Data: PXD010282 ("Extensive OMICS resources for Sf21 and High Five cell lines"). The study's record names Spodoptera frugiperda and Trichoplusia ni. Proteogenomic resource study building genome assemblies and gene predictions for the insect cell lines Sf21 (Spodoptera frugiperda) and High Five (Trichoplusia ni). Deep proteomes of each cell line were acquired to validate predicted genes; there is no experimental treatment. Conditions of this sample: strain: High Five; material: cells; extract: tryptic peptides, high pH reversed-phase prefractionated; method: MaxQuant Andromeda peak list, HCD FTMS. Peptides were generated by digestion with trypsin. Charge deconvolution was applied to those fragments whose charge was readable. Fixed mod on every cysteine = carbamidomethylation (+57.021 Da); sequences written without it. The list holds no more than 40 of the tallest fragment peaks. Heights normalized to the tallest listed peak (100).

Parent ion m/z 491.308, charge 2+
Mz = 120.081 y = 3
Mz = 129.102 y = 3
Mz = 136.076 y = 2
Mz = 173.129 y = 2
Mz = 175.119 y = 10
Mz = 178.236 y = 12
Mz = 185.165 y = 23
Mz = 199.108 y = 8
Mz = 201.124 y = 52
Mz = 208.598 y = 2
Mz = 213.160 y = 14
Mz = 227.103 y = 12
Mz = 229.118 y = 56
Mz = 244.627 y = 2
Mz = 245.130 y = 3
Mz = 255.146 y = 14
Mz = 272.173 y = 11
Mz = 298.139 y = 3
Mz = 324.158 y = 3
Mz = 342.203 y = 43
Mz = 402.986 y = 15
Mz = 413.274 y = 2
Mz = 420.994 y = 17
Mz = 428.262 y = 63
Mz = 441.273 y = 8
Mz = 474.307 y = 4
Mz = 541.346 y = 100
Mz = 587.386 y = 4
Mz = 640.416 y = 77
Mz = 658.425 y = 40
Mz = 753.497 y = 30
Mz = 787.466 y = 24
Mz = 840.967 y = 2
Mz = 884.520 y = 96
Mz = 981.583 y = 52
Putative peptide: DLLVLGVPR
Confidence: very high
Also possible: -
Molecular formula: C45H80N12O12
Monoisotopic mass: 980.6019 Da
Explained intensity: 62%
Neutral mass: 980.601 Da
Residues whose order the peaks leave open: D1-L2, G6-V7
Marked peaks: y1 (175.119) | int LV-CO (185.165) | a2 (201.124) | int LV (213.160) | b2 (229.118) | y2-NH3 (255.146) | y2 (272.173) | b3 (342.203) | a4 (413.274) | y4 (428.262) | b4 (441.273) | y5 (541.346) | y6 (640.416) | y7 (753.497)